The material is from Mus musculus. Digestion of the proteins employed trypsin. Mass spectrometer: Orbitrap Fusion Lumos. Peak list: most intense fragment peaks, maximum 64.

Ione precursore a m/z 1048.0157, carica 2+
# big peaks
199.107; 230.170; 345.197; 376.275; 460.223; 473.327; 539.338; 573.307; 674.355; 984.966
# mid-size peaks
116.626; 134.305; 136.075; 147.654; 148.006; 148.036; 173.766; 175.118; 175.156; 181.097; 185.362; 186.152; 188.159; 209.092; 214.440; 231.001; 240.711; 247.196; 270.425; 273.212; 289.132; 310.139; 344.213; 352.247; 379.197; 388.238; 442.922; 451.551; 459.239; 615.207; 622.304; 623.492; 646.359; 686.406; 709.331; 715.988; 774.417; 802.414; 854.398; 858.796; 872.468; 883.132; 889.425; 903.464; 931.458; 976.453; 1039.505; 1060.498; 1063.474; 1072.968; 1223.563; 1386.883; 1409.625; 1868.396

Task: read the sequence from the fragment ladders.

Precursor (2+) at m/z 1048.0157: neutral mass 2094.017 Da.

The y series is read from the C-terminus and starts from water plus a proton (19.018):
y1 376.275: +357.257 = K(+229.16)
y2 539.338: +163.063 = Y
y3 686.406: +147.068 = F
y ion 872.468: +186.062 = possibly W, or A + D, or E + G
Subtract the last y ion from the whole peptide (MH+): 1222.56 = residues left unassigned

The b series goes from the N-terminus, and its starting value is a proton (1.007):
b1 345.197: +344.190 = D with the terminal +229.16
b2 460.223: +115.026 = D
b3 573.307: +113.084 = L/I
b4 674.355: +101.048 = T
b5 802.414: +128.059 = Q
b6 931.458: +129.044 = E
b7 1060.498: +129.040 = E
b8 1223.563: +163.065 = Y
b ion 1409.625: +186.062 = possibly W, or A + D, or E + G
From the last b ion up to MH+ less water: 667.39 = residues left unassigned

Sequence with mass gaps: [TMT6plex]-DDLTQEEY<gap 186.062>FYK[TMT6plex]. Any L could be I.

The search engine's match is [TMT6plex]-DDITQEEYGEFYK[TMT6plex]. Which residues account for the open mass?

The gap of 186.062 is GE, calculated 186.064.
The whole peptide comes to 2094.020 Da, against 2094.017 measured.

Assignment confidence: 0.99
Annotated peaks: 136.075 (immonium Y) | 230.170 (tag ion) | 345.197 (b1) | 376.275 (y1) | 460.223 (b2) | 539.338 (y2) | 573.307 (b3) | 646.359 (a4) | 674.355 (b4) | 686.406 (y3) | 774.417 (a5) | 802.414 (b5) | 872.468 (y5) | 903.464 (a6) | 931.458 (b6) | 1039.505 (p-NH3^2+) | 1060.498 (b7) | 1223.563 (b8) | 1409.625 (b10)